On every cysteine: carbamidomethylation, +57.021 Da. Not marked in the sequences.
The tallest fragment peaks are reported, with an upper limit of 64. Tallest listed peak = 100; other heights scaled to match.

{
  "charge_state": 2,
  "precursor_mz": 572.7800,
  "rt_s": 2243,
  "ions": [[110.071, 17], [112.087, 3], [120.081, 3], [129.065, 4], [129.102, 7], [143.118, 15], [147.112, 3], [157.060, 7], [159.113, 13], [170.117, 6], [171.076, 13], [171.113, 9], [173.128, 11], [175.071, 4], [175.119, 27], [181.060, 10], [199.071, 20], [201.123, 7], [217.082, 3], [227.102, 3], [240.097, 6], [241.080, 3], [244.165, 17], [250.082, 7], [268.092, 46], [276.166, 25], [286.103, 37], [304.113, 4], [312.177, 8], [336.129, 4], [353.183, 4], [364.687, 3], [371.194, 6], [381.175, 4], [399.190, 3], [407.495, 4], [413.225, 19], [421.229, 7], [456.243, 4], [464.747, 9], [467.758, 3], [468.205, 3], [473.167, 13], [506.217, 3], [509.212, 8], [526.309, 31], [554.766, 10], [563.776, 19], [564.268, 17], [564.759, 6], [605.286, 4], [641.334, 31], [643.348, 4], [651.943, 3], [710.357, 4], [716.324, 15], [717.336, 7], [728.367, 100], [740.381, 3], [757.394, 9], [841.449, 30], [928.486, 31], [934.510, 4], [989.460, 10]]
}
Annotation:
| m/z | ion |
|---|---|
| 110.07 | H immonium |
| 112.09 | R-NH3 immonium |
| 157.06 | internal-SS-H2O |
| 173.13 | internal-SL-CO |
| 175.07 | internal-SS |
| 175.12 | y1 |
| 199.07 | b2-H2O |
| 201.12 | internal-SL |
| 217.08 | b2 |
| 286.10 | b3-H2O |
| 304.11 | b3 |
| 312.18 | y2 |
| 364.69 | y6 2+ |
| 399.19 | b4-H2O |
| 413.23 | y3 |
| 421.23 | y7 2+ |
| 464.75 | y8 2+ |
| 526.31 | y4 |
| 563.78 | precursor-H2O 2+ |
| 564.27 | precursor-NH3 2+ |
| 641.33 | y5 |
| 710.36 | y6-H2O |
| 728.37 | y6 |
| 841.45 | y7 |
| 928.49 | y8 |
Proposed peptides:
1. [+42.0106]-SSSLSDLTHR (high)
Chemical formula: C46H77N15O19
Monoisotopic mass: 1143.5520 Da
Precursor error: -5.7 ppm
Organism: Homo sapiens

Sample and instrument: Sample source (organism): Homo sapiens. enzyme=trypsin. Fragment ions were generated by HCD.